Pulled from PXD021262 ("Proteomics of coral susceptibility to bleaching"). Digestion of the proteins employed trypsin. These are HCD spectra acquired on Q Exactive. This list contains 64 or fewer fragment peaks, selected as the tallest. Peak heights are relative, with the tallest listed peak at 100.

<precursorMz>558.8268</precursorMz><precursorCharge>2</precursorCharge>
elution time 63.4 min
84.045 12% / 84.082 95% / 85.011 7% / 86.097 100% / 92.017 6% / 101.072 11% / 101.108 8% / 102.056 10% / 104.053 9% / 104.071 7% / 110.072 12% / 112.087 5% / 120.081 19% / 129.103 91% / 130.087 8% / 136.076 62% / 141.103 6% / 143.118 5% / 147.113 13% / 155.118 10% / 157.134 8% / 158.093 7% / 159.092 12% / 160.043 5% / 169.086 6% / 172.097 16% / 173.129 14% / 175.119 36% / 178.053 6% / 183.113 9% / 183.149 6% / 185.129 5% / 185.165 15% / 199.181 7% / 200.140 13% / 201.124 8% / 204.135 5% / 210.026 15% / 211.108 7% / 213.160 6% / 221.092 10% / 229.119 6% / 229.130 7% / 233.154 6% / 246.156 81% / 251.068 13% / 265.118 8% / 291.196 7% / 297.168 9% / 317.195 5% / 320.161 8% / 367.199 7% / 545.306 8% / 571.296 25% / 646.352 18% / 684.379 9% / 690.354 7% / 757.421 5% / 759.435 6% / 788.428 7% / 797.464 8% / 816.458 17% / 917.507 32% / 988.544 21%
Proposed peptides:
1) KATGLTALDAR (0.90)
Modified residues: none; Elemental formula: C47H85N15O16; Calculated mass: 1115.6299 Da; Intensity explained: 45%
Peaks accounted for:
ion	m/z
imm(L/I)	86.097
imm(K-17)	84.082
y2	246.156
y1	175.119
y9	917.507
y10	988.544
y6	646.352
y8	816.458
b2	200.140
b2-17	183.113
a1	101.108
y5	545.306
y2-17	229.130
y1-17	158.093
y7	759.435
imm(R-17)	112.087